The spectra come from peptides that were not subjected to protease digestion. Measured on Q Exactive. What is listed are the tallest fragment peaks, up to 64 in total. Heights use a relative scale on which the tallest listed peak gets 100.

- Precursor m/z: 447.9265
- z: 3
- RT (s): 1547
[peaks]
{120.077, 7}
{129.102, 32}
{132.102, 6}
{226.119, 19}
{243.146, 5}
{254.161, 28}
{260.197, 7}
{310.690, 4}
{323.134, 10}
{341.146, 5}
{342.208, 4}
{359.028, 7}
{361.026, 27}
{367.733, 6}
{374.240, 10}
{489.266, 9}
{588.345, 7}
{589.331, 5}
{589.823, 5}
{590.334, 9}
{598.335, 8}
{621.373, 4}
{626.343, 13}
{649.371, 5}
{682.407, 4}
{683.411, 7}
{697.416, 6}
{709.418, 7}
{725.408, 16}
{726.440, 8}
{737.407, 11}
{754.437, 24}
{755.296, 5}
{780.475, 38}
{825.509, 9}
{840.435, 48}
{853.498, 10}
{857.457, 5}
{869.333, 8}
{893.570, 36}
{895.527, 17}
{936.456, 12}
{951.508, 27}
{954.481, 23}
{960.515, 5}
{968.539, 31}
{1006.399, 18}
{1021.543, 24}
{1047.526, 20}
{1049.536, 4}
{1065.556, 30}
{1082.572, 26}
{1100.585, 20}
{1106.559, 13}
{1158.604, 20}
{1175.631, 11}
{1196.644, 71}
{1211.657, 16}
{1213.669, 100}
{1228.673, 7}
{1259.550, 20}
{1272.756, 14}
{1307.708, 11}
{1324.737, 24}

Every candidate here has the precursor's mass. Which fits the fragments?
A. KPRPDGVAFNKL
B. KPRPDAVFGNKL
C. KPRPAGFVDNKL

C fits best.

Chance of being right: 99%
Labelled peaks: y1+ 132.102 | internal-PAG 226.119 | y2+ 260.197 | y3+ 374.240 | y4+ 489.266 | y11-H2O++ 598.335 | internal-PRPAGF 626.343 | a7+ 726.440 | b7-NH3+ 737.407 | b7+ 754.437 | a8+ 825.509 | b8+ 853.498 | b9-NH3+ 951.508 | y9+ 960.515 | b9+ 968.539 | b10-NH3+ 1065.556 | b10+ 1082.572 | y11-NH3+ 1196.644 | y11+ 1213.669